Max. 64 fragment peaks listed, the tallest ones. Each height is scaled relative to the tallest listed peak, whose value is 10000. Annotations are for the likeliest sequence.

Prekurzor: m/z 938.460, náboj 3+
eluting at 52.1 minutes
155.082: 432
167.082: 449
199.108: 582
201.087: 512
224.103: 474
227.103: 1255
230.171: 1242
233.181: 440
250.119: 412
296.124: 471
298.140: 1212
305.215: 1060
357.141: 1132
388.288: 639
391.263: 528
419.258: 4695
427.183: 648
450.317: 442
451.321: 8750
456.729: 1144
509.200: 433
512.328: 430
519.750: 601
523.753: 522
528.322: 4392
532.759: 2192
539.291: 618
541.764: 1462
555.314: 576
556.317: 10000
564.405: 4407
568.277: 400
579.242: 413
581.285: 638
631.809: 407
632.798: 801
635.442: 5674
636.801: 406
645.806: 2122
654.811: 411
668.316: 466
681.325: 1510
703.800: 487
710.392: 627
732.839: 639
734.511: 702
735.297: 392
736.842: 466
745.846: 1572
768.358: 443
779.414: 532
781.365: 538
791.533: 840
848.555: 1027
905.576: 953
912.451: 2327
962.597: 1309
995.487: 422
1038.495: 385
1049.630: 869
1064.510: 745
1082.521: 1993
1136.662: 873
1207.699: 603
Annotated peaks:
451.321 y1
564.405 y2
635.442 y3
734.511 y4
791.533 y5
848.555 y6
905.576 y7
962.597 y8
1049.630 y9
1136.662 y10
1207.699 y11
419.258 b1
556.317 b2
710.392 b4
912.451 b6
456.729 b6^2+
703.800 b10^2+
539.291 b2-NH3
779.414 b5-H2O
995.487 b7-H2O
1082.521 b8-H3PO4
541.764 b8-H3PO4^2+
654.811 b10-H3PO4^2+
391.263 a1
528.322 a2
155.082 int. PG
199.108 int. PE-CO
201.087 int. EA
227.103 int. PE
298.140 int. PEA
357.141 int. PGSD
427.183 int. PEAE
305.215 tag ion
Peptide: [+304.2071]-NHPGSDTS[+79.9663]PEAEASSGGGGVALK[+304.2071]
How sure: fair, 80%
Other candidates: [+304.2071]-NHPGSDT[+79.9663]SPEAEASSGGGGVALK[+304.2071] (speculative, 20%)
Protein's organism: Mus musculus

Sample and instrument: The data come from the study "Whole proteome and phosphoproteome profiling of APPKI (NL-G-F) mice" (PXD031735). Species of origin: Mus musculus. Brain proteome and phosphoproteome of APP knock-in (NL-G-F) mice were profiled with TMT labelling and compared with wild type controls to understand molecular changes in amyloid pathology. Experimental condition: material: brain. The proteins were cleaved with trypsin. Which instrument and fragmentation? Q Exactive HF and HCD.